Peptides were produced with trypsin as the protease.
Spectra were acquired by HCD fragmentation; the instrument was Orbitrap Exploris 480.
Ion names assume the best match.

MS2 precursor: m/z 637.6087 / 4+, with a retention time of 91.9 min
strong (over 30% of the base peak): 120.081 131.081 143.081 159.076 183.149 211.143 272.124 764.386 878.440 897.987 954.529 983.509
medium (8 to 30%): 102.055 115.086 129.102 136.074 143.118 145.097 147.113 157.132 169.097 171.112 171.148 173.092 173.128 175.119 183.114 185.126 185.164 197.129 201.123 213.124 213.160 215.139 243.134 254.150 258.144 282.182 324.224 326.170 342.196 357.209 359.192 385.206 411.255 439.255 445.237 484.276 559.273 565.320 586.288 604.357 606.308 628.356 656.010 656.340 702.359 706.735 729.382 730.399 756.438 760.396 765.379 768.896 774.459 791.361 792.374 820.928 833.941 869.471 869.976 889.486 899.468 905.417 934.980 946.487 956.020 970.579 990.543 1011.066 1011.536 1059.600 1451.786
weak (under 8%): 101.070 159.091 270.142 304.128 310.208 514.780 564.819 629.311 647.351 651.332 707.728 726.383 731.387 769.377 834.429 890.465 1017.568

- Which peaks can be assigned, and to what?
  y1-H2O at 129.102; a2 at 131.081; y1 at 147.113; b2 at 159.076; y4-NH3++ at 215.139; b3 at 258.144; TAP internal at 270.142; API internal at 282.182; PII internal at 324.224; b4 at 359.192; y6 at 604.357; y21+++ at 706.735; y14++ at 726.383; y8 at 774.459; y17++ at 869.471; y17++ 13C at 869.976; y9 at 889.486; y18++ at 897.987; y19++ at 954.529; y10 at 990.543; y20++ at 1011.066; y21++ at 1059.600; y14 at 1451.786

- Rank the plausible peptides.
  SAVTAPIIGASKPNHLTDAVASLSVK
Confidence: very high

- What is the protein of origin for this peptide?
  Oxidoreductase (RL4302, Q1MB93, Rhizobium johnstonii), residues 279 to 304; number of other genes with the same peptide: 8.

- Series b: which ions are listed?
  b2, b3 and b4.

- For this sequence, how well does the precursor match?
  A theoretical m/z of 637.6090 puts the error at -0.4 ppm.